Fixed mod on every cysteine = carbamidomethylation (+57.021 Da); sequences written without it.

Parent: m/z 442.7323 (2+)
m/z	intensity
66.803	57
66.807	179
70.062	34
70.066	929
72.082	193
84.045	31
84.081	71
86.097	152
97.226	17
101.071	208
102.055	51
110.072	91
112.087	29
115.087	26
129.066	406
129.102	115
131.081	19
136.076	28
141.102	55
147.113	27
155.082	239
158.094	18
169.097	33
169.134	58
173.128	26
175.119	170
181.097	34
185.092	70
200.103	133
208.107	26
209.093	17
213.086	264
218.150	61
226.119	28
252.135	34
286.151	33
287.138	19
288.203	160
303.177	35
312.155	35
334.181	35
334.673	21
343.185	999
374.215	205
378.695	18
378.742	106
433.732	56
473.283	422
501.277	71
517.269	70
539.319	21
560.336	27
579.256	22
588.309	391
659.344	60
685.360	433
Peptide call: AGAPDVAQR
Confidence in the match: 99%
Also possible: -
Elemental formula: C36H61N13O13
Theoretical neutral mass: 883.4512 Da
Precursor mass error: -1.3 ppm
Explained intensity: 73%
Protein match: Uncharacterized protein (MXAN_0804, Q1DE56)
Protein positions: 266-274
Observed mass: 883.450 Da
Residues the ladder does not order: A1-G2
Interpreted peaks: 343.19 (y6^2), 70.07 (imm(P)), 685.36 (y6), 473.28 (y4), 129.07 (b2), 588.31 (y5), 213.09 (int(PD)), 101.07 (a2), 374.22 (y3), 72.08 (imm(V)), 175.12 (y1), 200.10 (b3), 185.09 (int(PD-CO)), 433.73 (parent-H2O^2), 141.10 (int(AP-CO)), 312.16 (int(PDV)), 303.18 (y2), 334.18 (y6-H2O^2), 169.10 (int(AP)), 286.15 (y2-NH3), 84.05 (imm(Q-NH3)), 112.09 (imm(R-NH3)), 226.12 (int(GAP)), 334.67 (y6-NH3^2), 158.09 (y1-NH3)

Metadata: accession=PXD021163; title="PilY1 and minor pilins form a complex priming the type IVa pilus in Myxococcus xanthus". The sample material stems from Myxococcus xanthus DK 1622. Conditions of this sample: strain: DK1622 derivative. Cleavage enzyme: trypsin. The measurements were made on Q Exactive.